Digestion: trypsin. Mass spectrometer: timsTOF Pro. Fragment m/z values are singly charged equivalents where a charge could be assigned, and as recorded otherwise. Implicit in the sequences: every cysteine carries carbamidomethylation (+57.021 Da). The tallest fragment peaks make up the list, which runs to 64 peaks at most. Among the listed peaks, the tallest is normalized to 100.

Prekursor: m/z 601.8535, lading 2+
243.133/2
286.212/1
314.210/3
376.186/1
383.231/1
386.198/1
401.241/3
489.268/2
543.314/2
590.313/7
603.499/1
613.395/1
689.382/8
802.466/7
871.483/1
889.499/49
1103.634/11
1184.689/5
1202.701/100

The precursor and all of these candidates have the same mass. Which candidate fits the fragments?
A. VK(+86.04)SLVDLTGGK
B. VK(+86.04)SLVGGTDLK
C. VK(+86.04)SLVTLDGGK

Option C.

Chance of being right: 90%
Peaks accounted for:
- a2, 286.212
- b2, 314.210
- y4, 376.186
- b3-H2O, 383.231
- b3, 401.241
- y5, 489.268
- y10-H2O(2+), 543.314
- y6, 590.313
- b5, 613.395
- y7, 689.382
- y8, 802.466
- y9-H2O, 871.483
- y9, 889.499
- y10, 1103.634
- precursor, 1202.701